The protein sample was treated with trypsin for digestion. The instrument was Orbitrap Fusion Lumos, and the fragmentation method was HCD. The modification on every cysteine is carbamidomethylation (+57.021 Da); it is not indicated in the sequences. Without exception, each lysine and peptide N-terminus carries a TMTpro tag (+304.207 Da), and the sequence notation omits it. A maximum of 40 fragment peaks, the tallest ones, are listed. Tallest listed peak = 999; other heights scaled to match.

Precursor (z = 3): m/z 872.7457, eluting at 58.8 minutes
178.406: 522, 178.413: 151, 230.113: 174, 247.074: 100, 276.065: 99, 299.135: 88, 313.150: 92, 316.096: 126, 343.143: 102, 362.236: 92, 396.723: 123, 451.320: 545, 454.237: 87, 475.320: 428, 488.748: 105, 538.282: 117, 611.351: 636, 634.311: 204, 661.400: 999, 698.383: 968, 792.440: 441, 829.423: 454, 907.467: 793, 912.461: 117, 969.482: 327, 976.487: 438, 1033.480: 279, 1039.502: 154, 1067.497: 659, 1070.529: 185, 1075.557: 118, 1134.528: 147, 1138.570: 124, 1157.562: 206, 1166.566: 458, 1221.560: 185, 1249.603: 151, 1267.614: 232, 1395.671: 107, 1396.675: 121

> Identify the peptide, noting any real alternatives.
GLWMDCVTQSTGM[Oxidation]MSCK - highly likely, 95%

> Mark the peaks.
y(1): 451.320
y(2): 611.351
y(3): 698.383
y(4): 829.423
y(6): 1033.480
y(7): 1134.528
y(8): 1221.560
b(1): 362.236
b(2): 475.320
b(3): 661.400
b(4): 792.440
b(5): 907.467
b(6): 1067.497
b(7): 1166.566
b(8): 1267.614
b(9): 1395.671
y(5)-CH4SO: 912.461
y(6)-CH4SO: 969.482
y(7)-CH4SO: 1070.529
y(8)-CH4SO: 1157.562
b(8)-H2O: 1249.603
a(6): 1039.502
a(7): 1138.570
int(TQ): 230.113
int(MD): 247.074
int(DC): 276.065
b(9) isotope: 1396.675